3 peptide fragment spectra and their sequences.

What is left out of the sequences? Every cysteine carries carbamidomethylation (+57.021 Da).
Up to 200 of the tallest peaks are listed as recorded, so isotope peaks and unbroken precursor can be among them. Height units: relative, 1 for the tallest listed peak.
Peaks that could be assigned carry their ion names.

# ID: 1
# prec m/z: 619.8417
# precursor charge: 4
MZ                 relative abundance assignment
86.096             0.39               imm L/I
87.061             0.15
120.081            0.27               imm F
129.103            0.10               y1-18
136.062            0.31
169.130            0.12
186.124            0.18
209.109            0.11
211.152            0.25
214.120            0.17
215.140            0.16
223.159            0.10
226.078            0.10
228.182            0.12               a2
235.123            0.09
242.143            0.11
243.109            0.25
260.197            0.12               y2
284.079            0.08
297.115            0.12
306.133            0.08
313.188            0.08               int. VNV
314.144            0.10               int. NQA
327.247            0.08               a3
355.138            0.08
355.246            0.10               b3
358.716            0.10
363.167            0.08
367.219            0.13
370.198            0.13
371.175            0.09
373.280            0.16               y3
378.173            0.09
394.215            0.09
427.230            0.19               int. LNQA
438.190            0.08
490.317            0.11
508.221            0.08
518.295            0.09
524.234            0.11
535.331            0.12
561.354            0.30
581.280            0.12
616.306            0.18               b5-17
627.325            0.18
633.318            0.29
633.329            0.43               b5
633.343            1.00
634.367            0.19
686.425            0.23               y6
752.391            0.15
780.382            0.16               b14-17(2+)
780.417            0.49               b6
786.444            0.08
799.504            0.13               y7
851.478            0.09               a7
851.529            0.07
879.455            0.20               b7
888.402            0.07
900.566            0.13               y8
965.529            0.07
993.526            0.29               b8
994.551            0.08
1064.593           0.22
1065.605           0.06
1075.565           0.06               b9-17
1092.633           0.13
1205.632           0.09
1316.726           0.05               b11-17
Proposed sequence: RVVYDFVNVIQGDATLNQALIK
Assignment confidence: 0.90

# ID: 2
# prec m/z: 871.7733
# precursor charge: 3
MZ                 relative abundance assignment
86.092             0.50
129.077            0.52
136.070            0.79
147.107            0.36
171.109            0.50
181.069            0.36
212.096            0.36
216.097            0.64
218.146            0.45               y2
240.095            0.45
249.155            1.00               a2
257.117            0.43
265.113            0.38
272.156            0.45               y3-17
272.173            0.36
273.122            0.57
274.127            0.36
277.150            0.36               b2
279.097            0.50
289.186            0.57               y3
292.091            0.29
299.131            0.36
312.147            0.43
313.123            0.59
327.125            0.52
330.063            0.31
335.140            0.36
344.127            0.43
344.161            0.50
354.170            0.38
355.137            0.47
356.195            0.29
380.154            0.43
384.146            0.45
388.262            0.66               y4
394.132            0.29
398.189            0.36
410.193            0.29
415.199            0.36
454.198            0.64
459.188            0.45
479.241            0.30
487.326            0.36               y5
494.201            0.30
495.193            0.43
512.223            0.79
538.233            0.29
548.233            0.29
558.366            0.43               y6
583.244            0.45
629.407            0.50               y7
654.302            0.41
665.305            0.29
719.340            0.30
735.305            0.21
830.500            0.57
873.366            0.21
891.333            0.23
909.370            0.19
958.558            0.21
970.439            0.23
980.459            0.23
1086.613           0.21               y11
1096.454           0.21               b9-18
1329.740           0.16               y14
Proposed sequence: YISQQDYDTAVATAQQSNAAVVAAK
Assignment confidence: 0.90

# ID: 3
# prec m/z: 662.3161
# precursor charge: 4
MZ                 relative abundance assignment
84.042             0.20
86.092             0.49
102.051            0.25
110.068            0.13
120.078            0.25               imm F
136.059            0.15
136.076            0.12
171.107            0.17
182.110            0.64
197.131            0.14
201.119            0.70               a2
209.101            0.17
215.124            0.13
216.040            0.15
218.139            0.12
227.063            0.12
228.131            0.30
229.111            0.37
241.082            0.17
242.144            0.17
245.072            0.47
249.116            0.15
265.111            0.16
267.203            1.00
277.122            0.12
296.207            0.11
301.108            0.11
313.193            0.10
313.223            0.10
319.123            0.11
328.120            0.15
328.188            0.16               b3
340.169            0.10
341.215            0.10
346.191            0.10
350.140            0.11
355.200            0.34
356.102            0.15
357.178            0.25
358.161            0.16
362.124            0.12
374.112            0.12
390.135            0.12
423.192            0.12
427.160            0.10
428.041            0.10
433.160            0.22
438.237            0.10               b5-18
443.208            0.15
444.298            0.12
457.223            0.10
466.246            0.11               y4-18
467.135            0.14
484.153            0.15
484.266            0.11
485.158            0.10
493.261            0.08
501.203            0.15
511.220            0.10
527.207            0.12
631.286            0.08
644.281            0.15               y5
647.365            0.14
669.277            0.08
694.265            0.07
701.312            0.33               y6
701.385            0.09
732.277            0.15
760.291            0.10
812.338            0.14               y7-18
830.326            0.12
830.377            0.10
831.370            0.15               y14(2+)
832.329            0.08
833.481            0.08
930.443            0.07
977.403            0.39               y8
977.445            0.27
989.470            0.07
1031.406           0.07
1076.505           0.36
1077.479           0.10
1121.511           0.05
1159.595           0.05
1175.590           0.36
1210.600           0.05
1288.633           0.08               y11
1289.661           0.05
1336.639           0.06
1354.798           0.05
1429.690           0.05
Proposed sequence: DIVAGIASEEEDEIVVFEGCEHAK
Assignment confidence: 0.90

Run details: The sample was prepared from Klebsiella pneumoniae. Proteolysis was carried out with trypsin. Recorded on TripleTOF 5600.